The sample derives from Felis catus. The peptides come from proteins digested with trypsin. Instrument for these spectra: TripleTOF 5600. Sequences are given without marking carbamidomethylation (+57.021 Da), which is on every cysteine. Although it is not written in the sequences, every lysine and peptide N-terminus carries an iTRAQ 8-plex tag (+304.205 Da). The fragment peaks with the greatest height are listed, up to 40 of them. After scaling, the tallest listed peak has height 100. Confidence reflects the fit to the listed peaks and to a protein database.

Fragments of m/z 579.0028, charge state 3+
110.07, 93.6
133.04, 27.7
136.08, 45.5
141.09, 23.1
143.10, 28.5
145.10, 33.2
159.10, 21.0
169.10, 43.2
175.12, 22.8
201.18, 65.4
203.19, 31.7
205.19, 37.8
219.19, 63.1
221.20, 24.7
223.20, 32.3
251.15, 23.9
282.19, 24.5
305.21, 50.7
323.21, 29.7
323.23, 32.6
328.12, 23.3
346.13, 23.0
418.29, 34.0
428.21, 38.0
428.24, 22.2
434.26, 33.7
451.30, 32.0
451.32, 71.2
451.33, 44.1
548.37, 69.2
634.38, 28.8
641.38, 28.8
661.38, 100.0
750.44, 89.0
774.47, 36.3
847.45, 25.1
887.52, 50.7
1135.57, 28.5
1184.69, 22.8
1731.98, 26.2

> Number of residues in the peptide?
9 residues.

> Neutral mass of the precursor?
1733.987 Da; that is (m/z − 1.00728) times 3.

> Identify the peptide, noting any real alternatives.
ELNILHEMK
Confidence in the match: near certain, 98%
Not ruled out: -

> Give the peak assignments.
110.07 -> immonium H | 305.21 -> whole tag | 434.26 -> b1 | 451.32 -> y1 | 661.38 -> b3 | 774.47 -> b4

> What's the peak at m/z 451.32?
That's y1 at m/z 451.32, in other words the last residue (K), charge 1+.

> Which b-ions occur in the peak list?
b1, b3 and b4.